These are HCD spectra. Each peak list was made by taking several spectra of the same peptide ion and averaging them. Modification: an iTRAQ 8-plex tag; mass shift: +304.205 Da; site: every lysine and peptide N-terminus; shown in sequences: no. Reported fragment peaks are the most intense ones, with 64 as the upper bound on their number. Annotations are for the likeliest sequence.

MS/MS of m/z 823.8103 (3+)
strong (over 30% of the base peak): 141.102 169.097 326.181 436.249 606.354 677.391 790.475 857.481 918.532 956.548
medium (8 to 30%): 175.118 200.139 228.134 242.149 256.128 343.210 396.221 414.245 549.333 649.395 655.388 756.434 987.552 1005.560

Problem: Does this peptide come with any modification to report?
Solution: Nope.

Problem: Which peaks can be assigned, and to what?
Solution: [(141.102, "int. PA-CO"), (169.097, "int. PA"), (175.118, "y1"), (200.139, "int. IN-CO"), (228.134, "int. IN"), (242.149, "int. LQ"), (256.128, "int. SPA"), (326.181, "y3-NH3"), (343.210, "y3"), (396.221, "int. PAIN"), (414.245, "y4"), (436.249, "b1"), (549.333, "b2"), (606.354, "b3"), (649.395, "a4"), (655.388, "y6"), (677.391, "b4"), (756.434, "y7"), (790.475, "b5"), (857.481, "y8"), (918.532, "b6"), (956.548, "y9"), (987.552, "b7-H2O"), (1005.560, "b7")]

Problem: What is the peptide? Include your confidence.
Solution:
* MLGALQSPAINLVTTLQAPAR, probability 99%

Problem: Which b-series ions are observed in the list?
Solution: b1, b2, b3, b4, b5, b6 and b7.

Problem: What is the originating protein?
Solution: Large ribosomal subunit protein uL10c (RPL10, Q9FY50), residues 181 to 201.

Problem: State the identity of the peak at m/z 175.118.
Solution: Ion: y1. m/z: 175.118. Corresponds to the last residue (R), charge 1+.

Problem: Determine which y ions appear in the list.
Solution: y1, y3, y4, y6, y7, y8 and y9.